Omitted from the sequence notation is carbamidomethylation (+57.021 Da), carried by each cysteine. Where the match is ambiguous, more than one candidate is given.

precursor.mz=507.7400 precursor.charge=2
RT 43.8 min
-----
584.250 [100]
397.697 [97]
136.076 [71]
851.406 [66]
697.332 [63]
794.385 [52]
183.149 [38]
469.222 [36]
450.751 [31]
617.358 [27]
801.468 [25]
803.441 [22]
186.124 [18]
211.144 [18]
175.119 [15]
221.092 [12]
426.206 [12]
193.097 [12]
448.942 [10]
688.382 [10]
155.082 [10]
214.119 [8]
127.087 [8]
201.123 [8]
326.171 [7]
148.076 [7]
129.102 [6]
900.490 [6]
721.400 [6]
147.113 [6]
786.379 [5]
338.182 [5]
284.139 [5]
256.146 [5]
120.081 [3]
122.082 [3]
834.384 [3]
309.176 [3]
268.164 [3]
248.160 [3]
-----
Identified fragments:
175.12 y_1
338.18 y_2
469.22 y_3
584.25 y_4
697.33 y_5
794.39 y_6
397.70 y_6(2+)
851.41 y_7
426.21 y_7(2+)
221.09 b_2
834.38 y_7-NH3
193.10 a_2
127.09 int GP-CO
155.08 int GP
183.15 int PL-CO
211.14 int PL
268.16 int GPL
326.17 int PLD
136.08 imm. Y
Peptide: YGPLDMYR - 99%
Modifications: none | Formula: C46H67N11O13S | Monoisotopic mass: 1013.4641 Da | Mass error: +1.4 ppm | Backbone bonds with an ion: 7 of 7 | Species: Homo sapiens | Precursor neutral mass: 1013.465 Da | Order not shown by the fragments: none

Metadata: In terms of species, the sample is from Homo sapiens. Peptide fragmentation: HCD.